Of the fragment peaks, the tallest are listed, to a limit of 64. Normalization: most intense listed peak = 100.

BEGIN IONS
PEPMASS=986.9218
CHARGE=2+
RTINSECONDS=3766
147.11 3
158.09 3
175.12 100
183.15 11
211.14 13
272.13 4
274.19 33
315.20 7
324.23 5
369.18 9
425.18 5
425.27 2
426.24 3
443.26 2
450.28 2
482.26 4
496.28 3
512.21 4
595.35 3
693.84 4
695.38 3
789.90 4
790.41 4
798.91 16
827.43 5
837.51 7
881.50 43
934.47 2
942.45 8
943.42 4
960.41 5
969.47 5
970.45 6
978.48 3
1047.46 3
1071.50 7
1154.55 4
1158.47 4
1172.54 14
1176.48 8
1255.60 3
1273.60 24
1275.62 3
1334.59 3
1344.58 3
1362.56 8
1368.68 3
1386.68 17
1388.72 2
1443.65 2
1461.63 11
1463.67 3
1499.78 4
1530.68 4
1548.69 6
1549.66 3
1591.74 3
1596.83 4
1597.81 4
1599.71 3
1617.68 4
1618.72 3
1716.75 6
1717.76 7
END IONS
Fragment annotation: 175.12: y1, 274.19: y2, 425.18: y3, 512.21: y4, 960.41: b8, 1176.48: b10, 1362.56: b11, 1461.63: b12, 158.09: y1-NH3, 1158.47: b10-H2O
Top hit: YTVQDESHSEWVSC[+47.9847]VR
How sure: 0.40
Precursor neutral mass: 1971.829 Da

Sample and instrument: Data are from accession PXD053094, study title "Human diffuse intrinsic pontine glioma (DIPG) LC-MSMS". Organism of origin: Homo sapiens. The study examines how H3.3K27M oncohistones drive CREB5/ID1 expression to sustain stem-like states in diffuse intrinsic pontine glioma cells, and how CREB5 cooperates with BRG1. Flag-tag immunoprecipitation coupled with mass spectrometry was used to identify interaction partners of a Flag-tagged bait, compared with an empty-vector control. Sample conditions: material: anti-Flag immunoprecipitate from whole-cell lysate; extract: Flag affinity pull-down, SDS-PAGE gel bands. The digesting enzyme was trypsin. The instrument in this experiment was Q Exactive HF; ions were fragmented by HCD.